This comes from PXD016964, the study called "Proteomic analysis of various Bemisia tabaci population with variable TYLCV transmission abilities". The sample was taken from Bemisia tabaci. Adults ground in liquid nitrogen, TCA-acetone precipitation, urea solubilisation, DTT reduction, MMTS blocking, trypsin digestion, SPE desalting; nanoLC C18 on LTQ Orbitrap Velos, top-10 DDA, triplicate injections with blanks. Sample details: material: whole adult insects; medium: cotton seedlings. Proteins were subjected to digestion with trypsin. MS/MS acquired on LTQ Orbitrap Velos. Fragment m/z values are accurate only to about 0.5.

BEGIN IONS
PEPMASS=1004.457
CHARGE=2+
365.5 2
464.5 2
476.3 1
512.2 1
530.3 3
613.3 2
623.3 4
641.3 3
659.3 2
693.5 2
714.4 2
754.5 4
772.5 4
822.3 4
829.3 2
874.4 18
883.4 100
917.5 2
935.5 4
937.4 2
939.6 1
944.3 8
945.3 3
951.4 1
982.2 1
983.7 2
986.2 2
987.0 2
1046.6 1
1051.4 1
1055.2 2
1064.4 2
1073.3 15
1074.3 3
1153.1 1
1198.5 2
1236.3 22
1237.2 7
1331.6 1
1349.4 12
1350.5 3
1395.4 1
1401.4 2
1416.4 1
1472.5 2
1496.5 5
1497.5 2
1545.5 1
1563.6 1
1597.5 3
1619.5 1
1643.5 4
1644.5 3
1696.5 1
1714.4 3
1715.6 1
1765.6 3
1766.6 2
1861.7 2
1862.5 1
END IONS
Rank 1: EIPATFLYEDDTC[Methylthio]VAFK
Posterior probability: 99%
Elemental formula: C91H134N18O29S2; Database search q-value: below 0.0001; Organism: Bemisia tabaci
Annotated peaks: 641.3: b6-H2O, 659.3: b6, 772.5: b7, 829.3: y7, 874.4: y15-H2O^2, 883.4: y15^2, 917.5: b8-H2O, 935.5: b8, 944.3: y8, 945.3: y8+i, 1064.4: b9, 1073.3: y9, 1074.3: y9+i, 1236.3: y10, 1237.2: y10+i, 1349.4: y11, 1350.5: y11+i, 1496.5: y12, 1497.5: y12+i, 1597.5: y13, 1643.5: b14, 1644.5: b14+i, 1696.5: b15-H2O, 1714.4: b15, 1715.6: b15+i, 1765.6: y15, 1766.6: y15+i